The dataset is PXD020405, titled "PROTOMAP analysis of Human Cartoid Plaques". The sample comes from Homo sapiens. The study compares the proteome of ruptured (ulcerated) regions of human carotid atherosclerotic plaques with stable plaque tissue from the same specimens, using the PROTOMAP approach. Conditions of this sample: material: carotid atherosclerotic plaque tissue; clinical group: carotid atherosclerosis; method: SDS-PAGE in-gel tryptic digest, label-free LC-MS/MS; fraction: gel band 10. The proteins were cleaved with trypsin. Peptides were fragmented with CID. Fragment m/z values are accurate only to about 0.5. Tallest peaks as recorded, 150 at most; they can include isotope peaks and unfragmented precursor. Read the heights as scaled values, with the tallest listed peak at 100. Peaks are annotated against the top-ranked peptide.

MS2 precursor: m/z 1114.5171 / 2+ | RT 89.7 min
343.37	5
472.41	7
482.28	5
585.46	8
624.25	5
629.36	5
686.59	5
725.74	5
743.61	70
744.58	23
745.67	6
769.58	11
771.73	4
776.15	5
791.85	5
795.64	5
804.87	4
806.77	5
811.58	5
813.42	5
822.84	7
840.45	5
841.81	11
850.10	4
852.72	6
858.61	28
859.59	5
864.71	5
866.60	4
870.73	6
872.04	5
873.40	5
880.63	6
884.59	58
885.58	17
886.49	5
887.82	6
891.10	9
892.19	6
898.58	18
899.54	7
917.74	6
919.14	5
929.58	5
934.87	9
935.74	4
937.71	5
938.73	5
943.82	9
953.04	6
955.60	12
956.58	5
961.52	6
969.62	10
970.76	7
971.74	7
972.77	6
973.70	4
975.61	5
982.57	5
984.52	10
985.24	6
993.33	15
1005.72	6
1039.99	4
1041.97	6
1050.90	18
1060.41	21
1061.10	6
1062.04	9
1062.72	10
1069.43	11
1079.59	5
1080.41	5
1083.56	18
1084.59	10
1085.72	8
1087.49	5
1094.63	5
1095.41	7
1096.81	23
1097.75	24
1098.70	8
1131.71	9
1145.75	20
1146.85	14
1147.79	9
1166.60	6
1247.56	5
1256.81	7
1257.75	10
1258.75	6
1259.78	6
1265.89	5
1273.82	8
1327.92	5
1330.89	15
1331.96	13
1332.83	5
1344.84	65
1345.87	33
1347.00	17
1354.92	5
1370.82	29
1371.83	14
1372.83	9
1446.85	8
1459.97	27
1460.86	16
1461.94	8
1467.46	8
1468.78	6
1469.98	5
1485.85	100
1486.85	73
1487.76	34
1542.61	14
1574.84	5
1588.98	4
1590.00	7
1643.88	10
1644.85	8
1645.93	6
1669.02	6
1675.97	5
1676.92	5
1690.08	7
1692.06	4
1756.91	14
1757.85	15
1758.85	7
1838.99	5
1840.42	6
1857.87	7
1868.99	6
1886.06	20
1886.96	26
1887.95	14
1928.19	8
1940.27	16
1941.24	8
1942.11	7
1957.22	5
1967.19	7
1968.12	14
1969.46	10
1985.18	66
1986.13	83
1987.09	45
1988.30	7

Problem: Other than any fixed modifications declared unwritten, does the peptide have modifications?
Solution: Yes, this peptide carries carbamidomethylation on C2 and propionamide on C10.

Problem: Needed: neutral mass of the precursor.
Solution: Multiplying (m/z − 1.00728) by 2 gives a neutral mass of 2227.020 Da.

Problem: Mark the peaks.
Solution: [(343.37, "y3"), (472.41, "y4"), (686.59, "y6"), (743.61, "y7"), (858.61, "y8"), (971.74, "y9"), (1145.75, "y10"), (1273.82, "y11"), (1344.84, "y12"), (1459.97, "y13"), (1588.98, "y14"), (1690.08, "y15"), (1940.27, "y17"), (1050.90, "y18 2+"), (769.58, "b6"), (884.59, "b7"), (955.60, "b8"), (1083.56, "b9"), (1257.75, "b10"), (1370.82, "b11"), (1485.85, "b12"), (1643.88, "b14"), (1756.91, "b15"), (1886.06, "b16"), (943.82, "b16 2+"), (1985.18, "b17"), (993.33, "b17 2+"), (725.74, "y7-H2O"), (1256.81, "y11-NH3"), (1327.92, "y12-NH3"), (866.60, "b7-H2O"), (937.71, "b8-H2O"), (938.73, "b8-NH3"), (1468.78, "b12-NH3"), (1868.99, "b16-NH3"), (1968.12, "b17-NH3"), (744.58, "y7 isotope"), (859.59, "y8 isotope"), (885.58, "b7 isotope"), (956.58, "b8 isotope"), (972.77, "y9 isotope"), (1084.59, "b9 isotope"), (1146.85, "y10 isotope"), (1258.75, "b10 isotope"), (1345.87, "y12 isotope"), (1371.83, "b11 isotope"), (1460.86, "y13 isotope"), (1486.85, "b12 isotope"), (1644.85, "b14 isotope"), (1757.85, "b15 isotope"), (1886.96, "b16 isotope"), (1941.24, "y17 isotope"), (1986.13, "b17 isotope")]

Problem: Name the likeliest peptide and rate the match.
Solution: KC(+57.02)SYTEDAQC(+71.04)IDGTIEVPK
Estimated confidence: 90%

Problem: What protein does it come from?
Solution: Beta-2-glycoprotein 1 (APOH, P02749), residues 306 to 324.

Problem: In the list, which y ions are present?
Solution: y3, y4, y6, y7, y8, y9, y10, y11, y12, y13, y14, y15, y17 and y18.

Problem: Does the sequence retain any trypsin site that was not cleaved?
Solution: Missed cleavages: 1; C-terminal to K1.